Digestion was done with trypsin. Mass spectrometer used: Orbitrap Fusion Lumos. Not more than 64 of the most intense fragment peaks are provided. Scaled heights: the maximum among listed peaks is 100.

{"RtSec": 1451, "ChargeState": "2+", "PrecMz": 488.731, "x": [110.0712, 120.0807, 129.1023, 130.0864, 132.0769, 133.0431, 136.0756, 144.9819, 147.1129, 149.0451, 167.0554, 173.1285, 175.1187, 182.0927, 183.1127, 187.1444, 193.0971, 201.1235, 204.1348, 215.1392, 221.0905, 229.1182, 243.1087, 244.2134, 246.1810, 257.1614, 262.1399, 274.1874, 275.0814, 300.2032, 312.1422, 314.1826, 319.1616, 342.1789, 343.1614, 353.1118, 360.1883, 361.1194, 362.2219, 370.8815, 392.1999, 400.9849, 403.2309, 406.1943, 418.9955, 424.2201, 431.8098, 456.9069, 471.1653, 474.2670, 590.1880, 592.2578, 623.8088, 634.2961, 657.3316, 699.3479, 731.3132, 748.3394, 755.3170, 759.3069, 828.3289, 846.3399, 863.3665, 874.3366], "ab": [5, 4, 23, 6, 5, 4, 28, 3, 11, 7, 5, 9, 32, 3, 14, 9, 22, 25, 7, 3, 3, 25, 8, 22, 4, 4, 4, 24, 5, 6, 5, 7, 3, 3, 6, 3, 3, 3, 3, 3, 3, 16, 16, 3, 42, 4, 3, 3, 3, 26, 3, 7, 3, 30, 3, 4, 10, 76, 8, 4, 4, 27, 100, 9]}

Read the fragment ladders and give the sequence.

Precursor m/z 488.731, charge 2+, neutral mass 975.447 Da.

From a start of water plus a proton (19.018), the y ions read from the C-terminal end:
y1 175.1187: +156.1009 = R
y2 274.1874: +99.0687 = V
y3 403.2309: +129.0435 = E
y4 474.2670: +71.0361 = A
y5 634.2961: +160.0291 = C(+57.02)
y6 748.3394: +114.0433 = N
y7 863.3665: +115.0271 = D
Remaining mass between the last y ion and MH+: 113.09 = L/I

Take a proton (1.007) as the start and read the b series from the N-terminus:
b2 229.1182: +228.1109 = a gap, perhaps D + L/I, or E + V, or M + P
b3 343.1614: +114.0432 = N

So the match is IDNC[Carbamidomethyl]AEVR, and its mass works out to 975.444 Da. The steps do not tell L from I, so the letters chosen there are not shown by the ladders.

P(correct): 0.99
Assigned peaks:
y1	175.1187
y2	274.1874
y3	403.2309
y4	474.2670
y5	634.2961
y6	748.3394
y7	863.3665
b2	229.1182
b3	343.1614
y2-NH3	257.1614
y6-NH3	731.3132
y7-NH3	846.3399
a2	201.1235
internal NC[Carbamidomethyl]	275.0814
internal C[Carbamidomethyl]AE	361.1194
C(cam) immonium	133.0431